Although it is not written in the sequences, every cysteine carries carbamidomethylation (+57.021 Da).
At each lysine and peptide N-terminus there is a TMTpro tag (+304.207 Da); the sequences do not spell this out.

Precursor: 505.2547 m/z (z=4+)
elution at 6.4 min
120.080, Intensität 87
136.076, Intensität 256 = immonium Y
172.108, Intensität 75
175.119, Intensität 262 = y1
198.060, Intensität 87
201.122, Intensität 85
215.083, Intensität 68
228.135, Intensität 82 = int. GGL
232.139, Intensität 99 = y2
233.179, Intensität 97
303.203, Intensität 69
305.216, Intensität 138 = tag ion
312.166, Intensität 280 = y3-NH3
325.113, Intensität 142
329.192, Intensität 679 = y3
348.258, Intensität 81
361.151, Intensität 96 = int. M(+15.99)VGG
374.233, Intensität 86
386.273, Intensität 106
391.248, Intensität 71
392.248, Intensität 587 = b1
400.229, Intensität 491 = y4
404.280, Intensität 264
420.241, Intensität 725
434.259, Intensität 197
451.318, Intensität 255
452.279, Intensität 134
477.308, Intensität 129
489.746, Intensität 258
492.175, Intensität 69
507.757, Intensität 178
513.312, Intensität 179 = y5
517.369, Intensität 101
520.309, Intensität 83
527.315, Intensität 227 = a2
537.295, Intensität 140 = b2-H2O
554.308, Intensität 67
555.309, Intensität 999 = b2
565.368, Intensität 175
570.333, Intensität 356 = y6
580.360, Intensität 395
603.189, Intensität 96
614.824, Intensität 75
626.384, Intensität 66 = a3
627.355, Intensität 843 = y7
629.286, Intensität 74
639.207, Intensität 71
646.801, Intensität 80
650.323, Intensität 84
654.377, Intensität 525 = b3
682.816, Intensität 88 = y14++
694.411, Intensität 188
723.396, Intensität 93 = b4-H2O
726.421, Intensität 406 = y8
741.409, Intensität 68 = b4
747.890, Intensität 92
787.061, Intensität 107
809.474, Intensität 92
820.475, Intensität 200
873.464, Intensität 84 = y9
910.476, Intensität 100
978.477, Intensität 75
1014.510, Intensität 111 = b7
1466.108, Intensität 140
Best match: SYVSSGEMM(+15.99)VGGLAPGR (0.75); alternatively SYVSSGEM(+15.99)MVGGLAPGR (0.20)
Too few site-determining ions to place the modification firmly.
Taxon: Homo sapiens | Neutral mass: 2016.990 Da

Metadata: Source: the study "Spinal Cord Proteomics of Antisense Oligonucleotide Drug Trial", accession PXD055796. Organism of origin: Homo sapiens. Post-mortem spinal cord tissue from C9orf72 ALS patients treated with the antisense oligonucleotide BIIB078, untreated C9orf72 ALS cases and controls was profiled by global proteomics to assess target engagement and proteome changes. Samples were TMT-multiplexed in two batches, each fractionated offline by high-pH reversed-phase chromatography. Sample details: run type: fraction series; material: spinal cord tissue; extract: high-pH reversed-phase peptide fraction; fraction: 86. The protein sample was treated with trypsin for digestion. MS/MS on Orbitrap Astral, fragmentation by HCD.